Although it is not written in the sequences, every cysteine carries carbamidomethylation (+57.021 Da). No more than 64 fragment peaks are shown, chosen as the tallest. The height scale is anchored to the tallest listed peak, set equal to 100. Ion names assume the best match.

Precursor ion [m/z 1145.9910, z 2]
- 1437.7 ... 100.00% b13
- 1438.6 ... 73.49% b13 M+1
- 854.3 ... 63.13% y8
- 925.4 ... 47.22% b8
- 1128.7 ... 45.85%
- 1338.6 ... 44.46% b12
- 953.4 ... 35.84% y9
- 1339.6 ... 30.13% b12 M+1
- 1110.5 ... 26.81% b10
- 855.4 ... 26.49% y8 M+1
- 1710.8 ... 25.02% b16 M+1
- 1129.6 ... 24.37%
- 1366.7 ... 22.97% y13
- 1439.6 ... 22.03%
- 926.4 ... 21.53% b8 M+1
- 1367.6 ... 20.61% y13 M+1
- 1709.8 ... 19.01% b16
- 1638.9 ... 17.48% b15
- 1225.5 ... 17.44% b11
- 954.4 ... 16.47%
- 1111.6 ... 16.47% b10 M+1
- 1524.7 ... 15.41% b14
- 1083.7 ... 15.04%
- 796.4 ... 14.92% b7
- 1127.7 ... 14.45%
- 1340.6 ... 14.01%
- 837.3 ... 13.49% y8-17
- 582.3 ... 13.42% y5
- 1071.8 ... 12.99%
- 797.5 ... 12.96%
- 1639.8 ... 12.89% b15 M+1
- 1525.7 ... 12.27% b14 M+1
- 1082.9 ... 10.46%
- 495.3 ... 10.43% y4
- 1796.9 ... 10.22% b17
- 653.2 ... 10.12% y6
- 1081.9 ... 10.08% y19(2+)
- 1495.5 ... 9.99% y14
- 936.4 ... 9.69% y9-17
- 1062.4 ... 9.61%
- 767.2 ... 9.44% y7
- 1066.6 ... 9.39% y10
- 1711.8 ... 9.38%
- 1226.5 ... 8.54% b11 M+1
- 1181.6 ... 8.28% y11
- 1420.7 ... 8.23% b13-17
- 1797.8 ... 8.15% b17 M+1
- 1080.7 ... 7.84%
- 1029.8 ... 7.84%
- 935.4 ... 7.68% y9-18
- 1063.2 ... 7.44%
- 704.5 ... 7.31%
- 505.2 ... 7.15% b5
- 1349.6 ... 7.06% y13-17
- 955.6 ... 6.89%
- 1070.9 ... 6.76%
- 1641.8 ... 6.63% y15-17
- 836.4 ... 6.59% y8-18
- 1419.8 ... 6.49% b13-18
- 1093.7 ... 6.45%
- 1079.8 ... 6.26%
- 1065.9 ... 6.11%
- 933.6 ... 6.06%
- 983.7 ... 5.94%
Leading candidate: GANFDKYEGQDIVSNASCTTN (confidence 99%)
Modified residues: only the fixed ones | Elemental formula: C94H143N27O38S | Monoisotopic mass: 2289.9808 Da | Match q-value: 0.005 | Neutral mass: 2289.967 Da | Peptide ends: one end was not made by the enzyme | Residues whose order the peaks leave open: G1-A2, N3-D5, K6-Y7, G9-Q10, C18-N21

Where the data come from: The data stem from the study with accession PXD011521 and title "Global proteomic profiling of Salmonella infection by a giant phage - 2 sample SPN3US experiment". Cells pelleted and boiled in SDS buffer; SDS-PAGE with six gel slices per lane; TCEP reduction, iodoacetamide alkylation, trypsin digestion; label-free HPLC-ESI-MS/MS on an LTQ Orbitrap Velos Pro. Digest: trypsin. Measurements were performed with LTQ Orbitrap Velos as the instrument. Fragment tolerance: 0.5 m/z.